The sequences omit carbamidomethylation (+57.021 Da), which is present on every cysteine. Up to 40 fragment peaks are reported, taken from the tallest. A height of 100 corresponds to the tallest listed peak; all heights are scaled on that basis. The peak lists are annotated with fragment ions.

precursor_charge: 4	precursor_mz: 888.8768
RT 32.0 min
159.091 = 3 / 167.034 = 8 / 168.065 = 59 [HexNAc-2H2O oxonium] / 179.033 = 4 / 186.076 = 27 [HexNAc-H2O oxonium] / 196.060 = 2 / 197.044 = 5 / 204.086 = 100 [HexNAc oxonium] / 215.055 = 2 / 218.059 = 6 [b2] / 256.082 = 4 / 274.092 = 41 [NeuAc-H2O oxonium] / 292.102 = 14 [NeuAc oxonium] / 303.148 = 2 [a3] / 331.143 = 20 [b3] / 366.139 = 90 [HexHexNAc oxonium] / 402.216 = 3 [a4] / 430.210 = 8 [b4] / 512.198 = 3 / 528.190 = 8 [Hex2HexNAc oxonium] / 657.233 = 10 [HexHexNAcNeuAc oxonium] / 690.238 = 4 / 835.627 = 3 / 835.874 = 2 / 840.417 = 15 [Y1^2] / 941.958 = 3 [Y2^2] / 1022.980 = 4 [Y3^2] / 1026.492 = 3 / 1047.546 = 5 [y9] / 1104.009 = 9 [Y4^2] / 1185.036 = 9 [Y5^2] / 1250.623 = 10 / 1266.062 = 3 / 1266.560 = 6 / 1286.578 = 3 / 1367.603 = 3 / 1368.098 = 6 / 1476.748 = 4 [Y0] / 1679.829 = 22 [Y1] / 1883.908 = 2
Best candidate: CGLVPVLAENYNK plus an N-glycan near 2076 Da; its composition is open
Certainty: 0.90
Other possibilities: nothing close
Measured neutral mass: 3551.478 Da

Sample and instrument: Experimental condition: material: plasma. Peptides were produced with trypsin as the protease. Fragmentation mode: HCD.